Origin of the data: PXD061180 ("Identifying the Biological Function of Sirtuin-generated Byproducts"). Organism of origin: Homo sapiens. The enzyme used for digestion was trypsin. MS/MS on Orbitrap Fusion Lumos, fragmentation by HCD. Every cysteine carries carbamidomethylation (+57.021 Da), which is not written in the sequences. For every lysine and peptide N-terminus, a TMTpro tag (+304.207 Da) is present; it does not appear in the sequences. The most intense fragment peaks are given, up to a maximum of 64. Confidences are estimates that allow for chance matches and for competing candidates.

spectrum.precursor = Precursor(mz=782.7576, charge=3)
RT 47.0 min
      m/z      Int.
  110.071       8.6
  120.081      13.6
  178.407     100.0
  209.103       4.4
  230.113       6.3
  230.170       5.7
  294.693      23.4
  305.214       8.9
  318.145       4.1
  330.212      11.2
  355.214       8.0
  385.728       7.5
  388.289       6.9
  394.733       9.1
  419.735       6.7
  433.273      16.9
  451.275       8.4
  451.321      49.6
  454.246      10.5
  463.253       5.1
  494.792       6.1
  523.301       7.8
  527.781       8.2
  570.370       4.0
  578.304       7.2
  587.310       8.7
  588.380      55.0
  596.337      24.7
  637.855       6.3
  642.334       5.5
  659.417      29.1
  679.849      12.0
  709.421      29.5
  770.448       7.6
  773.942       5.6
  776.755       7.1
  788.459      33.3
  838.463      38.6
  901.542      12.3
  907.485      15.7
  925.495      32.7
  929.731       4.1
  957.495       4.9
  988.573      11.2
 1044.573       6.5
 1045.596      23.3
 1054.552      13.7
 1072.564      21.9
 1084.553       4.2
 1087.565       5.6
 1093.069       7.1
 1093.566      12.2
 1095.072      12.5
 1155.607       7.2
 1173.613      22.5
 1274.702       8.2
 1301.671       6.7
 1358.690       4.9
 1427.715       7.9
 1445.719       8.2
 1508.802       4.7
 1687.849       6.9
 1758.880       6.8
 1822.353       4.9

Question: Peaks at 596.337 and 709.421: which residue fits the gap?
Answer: Peak-to-peak difference 113.084; matches leucine or isoleucine (L/I), residue mass 113.084.

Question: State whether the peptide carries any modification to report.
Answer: No, none.

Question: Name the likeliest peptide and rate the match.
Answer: QYIESFTQGSIEAHK
Assignment confidence: 0.99

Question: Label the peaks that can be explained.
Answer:
110.071 imm H
120.081 imm F
209.103 int AH
230.113 int TQ
294.693 y2++
305.214 cleaved tag
330.212 y3++
385.728 y4-H2O++
394.733 y4++
433.273 b1
451.275 y5++
451.321 y1
494.792 y6++
523.301 y7++
570.370 y2-H2O
588.380 y2
596.337 b2
637.855 y9++
659.417 y3
709.421 b3
770.448 y4-H2O
776.755 precursor-H2O+++
788.459 y4
838.463 b4
901.542 y5
907.485 b5-H2O
925.495 b5
957.495 y14++
988.573 y6
1044.573 a6
1045.596 y7
1054.552 b6-H2O
1072.564 b6
1155.607 b7-H2O
1173.613 b7
1274.702 y9
1301.671 b8
1358.690 b9
1427.715 b10-H2O
1445.719 b10
1508.802 y11
1687.849 b12
1758.880 b13

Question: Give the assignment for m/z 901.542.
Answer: Assignment for m/z 901.542: y5, i.e. the last 5 residues (IEAHK), charge 1+.

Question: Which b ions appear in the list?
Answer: b1, b2, b3, b4, b5, b6, b7, b8, b9, b10, b12 and b13.

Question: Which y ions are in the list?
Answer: y1, y2, y3, y4, y5, y6, y7, y9, y11 and y14.